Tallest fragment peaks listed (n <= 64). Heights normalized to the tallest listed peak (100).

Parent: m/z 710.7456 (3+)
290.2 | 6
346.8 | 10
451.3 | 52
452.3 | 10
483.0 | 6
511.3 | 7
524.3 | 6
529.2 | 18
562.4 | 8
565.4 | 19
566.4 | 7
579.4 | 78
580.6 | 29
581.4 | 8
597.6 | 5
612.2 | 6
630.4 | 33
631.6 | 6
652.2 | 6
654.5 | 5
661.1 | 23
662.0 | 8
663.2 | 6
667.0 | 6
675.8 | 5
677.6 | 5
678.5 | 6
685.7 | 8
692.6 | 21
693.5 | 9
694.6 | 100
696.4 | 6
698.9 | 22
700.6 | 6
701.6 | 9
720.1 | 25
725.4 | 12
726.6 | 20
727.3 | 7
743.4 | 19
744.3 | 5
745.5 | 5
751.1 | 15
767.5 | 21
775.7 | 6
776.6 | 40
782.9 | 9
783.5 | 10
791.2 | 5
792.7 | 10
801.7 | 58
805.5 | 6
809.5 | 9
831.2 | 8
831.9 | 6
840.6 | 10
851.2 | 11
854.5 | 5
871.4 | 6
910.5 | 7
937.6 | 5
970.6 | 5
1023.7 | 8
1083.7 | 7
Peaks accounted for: {"y1+ +K(+304.21)": 451.3, "y2+ +Q": 579.4, "y2++": 290.2, "y3+ +I": 692.6, "y3++": 346.8, "y4+ +L": 805.5, "y6++ +NQ": 524.3, "y8++ +VL": 630.4, "y9++ +Q": 694.6, "y10++ +I": 751.1, "y11++ +T": 801.7, "y12++ +V": 851.2, "b5+": 529.2, "b7+ +TI": 743.4, "b8+ +Q": 871.4, "b9+ +V": 970.6, "b10+ +L": 1083.7, "b13++ +NQL": 720.1, "b14++ +I": 776.6, "b15++ +Q": 840.6, "y2-NH3+": 562.4, "y11-H2O++": 792.7, "b5-H2O+": 511.3, "b6-H2O+": 612.2, "b7-H2O+": 725.4, "b8-NH3+": 854.5, "b14-H2O++": 767.5, "y1+ 13C": 452.3, "y2+ 13C": 580.6, "y3+ 13C": 693.5, "b7+ 13C": 744.3}
ID: ENDAVTIQVLNQLIQK(+304.21)
How sure: 99%
Alternative assignments: none close
Chemical formula: C87[13C]7H161N23[15N]2O30; Explained intensity: 70%; Bonds covered: 11 of 15; Protein: Vacuolar protein sorting-associated protein 35 (VPS35, Q96QK1); Residues: 734-749; Precursor neutral mass: 2129.215 Da

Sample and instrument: The sample under study is from Homo sapiens. Recorded for this sample: strain: Ramos; material: cells. The proteins underwent trypsin digestion. The spectra were recorded with CID fragmentation. The fragment scans are low resolution (about ±0.5 m/z).